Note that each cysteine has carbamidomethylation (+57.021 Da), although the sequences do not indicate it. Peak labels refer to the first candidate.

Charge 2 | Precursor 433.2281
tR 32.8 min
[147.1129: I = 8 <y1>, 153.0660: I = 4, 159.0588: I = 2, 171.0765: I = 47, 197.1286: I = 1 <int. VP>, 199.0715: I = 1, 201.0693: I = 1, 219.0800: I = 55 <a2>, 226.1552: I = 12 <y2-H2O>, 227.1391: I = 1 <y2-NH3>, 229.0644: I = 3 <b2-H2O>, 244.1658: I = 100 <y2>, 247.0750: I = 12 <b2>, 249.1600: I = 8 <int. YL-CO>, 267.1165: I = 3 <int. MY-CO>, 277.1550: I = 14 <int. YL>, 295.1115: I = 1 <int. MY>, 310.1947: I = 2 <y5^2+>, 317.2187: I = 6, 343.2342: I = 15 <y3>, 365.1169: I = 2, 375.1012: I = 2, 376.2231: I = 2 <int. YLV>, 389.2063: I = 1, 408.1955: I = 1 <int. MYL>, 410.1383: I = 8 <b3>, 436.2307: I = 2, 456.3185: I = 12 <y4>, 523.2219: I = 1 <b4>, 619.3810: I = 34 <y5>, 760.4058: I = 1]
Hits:
#1 DMYLVPK (99%)
Elemental formula: C40H64N8O11S | Precursor error: +0.1 ppm | Share of listed intensity explained: 81% | Cleavages seen: 5 of 6 | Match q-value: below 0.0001 | Order not shown by the fragments: D1-M2

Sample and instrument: The study covers Homo sapiens and Mus musculus. Recorded for this sample: genotype: JMJD5 catalytically dead mutant. Protein digestion was performed with trypsin. Fragment spectra were generated by HCD and measured on Orbitrap Fusion Lumos.